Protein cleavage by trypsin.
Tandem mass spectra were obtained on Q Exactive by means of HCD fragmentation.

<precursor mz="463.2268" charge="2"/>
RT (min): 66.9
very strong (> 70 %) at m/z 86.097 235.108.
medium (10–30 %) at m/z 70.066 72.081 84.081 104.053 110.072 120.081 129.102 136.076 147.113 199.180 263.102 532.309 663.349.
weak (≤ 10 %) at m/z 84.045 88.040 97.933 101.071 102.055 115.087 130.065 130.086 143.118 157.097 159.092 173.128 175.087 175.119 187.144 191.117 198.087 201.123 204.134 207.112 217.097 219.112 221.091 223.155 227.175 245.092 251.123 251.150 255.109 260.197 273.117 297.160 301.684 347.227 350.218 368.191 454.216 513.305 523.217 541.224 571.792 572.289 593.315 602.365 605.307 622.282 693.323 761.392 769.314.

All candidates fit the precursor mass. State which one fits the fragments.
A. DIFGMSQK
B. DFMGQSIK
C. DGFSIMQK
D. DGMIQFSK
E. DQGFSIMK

B, i.e. DFMGQSIK.

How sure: 99%
Peak annotations:
y1 +K 147.113
y2 +I 260.197
y3 +S 347.227
y5 +GQ 532.309
y6 +M 663.349
b2 +DF 263.102
y1-H2O 129.102
y1-NH3 130.086
b2-H2O 245.092
a1 88.040
a2 235.108
p-H2O²⁺ 454.216
internal SI-CO 173.128
internal SI 201.123
internal GQS-H2O 255.109
internal GQS 273.117
Imm-Q-NH3 84.045
Imm-K-NH3 84.081
Imm-L/I 86.097
Imm-Q 101.071
Imm-M 104.053
Imm-F 120.081